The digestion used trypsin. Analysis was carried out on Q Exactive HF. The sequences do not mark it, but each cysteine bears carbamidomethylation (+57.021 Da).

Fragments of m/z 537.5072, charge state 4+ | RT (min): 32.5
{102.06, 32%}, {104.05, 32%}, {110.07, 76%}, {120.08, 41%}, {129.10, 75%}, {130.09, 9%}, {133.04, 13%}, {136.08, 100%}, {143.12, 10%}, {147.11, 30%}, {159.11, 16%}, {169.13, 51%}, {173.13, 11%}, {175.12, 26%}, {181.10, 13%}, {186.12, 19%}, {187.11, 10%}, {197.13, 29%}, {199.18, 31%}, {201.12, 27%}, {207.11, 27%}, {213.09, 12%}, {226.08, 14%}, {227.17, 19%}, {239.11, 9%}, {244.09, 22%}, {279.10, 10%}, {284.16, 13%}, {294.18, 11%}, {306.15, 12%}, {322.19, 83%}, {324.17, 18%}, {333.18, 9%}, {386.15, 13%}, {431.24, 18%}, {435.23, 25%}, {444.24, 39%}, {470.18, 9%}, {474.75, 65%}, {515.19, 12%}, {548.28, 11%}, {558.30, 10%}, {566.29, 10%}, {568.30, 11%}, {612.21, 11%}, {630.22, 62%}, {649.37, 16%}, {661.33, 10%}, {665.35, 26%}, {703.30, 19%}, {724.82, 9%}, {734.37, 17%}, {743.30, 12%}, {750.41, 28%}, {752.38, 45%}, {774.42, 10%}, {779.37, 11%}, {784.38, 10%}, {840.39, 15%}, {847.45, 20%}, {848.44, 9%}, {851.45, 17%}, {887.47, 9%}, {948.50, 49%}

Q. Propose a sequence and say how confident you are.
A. CPGAEDLNENVPVSPHHFK, probability 0.99

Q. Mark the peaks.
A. imm(E) 102.06; imm(H) 110.07; imm(F) 120.08; y1-H2O 129.10; y1-NH3 130.09; a1 133.04; y1 147.11; internal PVS 284.16; y2 294.18; y5++ 333.18; b4 386.15; y3 431.24; internal PGAED 470.18; y8++ 474.75; b5 515.19; y4 568.30; b6-H2O 612.21; b6 630.22; y5 665.35; y6-H2O 734.37; b7 743.30; y6 752.38; y7 851.45; y8 948.50
Likely co-fragmented peptide: SVHTVIDFR, 2+, precursor 537.29. Ions: y1 175.12; b2 187.11; y2 322.19; b3 324.17; y5 649.37; y6 750.41; y7 887.47